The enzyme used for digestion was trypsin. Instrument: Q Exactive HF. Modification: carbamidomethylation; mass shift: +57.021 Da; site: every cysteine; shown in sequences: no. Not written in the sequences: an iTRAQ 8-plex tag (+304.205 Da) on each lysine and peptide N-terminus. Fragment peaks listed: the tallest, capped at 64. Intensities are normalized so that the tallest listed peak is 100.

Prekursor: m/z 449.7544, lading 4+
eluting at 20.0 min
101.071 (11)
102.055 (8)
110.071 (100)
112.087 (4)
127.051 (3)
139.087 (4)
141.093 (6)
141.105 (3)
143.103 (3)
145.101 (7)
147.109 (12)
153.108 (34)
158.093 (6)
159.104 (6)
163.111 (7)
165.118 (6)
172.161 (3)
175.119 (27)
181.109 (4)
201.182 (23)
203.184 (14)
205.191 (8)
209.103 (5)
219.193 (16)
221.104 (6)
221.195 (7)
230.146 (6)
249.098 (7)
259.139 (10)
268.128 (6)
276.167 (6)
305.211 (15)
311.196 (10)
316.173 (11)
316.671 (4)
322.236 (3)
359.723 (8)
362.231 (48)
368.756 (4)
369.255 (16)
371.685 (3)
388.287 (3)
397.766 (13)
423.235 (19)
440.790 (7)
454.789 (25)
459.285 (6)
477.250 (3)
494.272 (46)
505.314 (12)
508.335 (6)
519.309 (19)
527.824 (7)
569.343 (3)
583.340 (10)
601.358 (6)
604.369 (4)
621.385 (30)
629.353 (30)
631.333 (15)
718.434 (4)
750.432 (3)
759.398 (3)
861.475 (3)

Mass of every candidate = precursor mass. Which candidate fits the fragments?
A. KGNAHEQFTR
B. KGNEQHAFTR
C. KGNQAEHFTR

Candidate B, KGNEQHAFTR. Count the b and y ions that match: 6 for A, 12 for B and 6 for C.

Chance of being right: 0.99
Fragment annotation:
- 110.07: imm H
- 494.27: y4
- 175.12: y1
- 454.79: b3^2+
- 423.24: y3
- 519.31: b4^2+
- 369.26: b1^2+
- 305.21: cleaved tag
- 631.33: y5
- 397.77: b2^2+
- 316.17: y5^2+
- 101.07: imm Q
- 259.14: y2-NH3
- 583.34: b5^2+
- 102.06: imm E
- 158.09: y1-NH3
- 276.17: y2
- 209.10: internal HA
- 181.11: internal HA-CO
- 112.09: imm R-NH3
- 371.69: y6-NH3^2+
- 477.25: y4-NH3
- 759.40: y6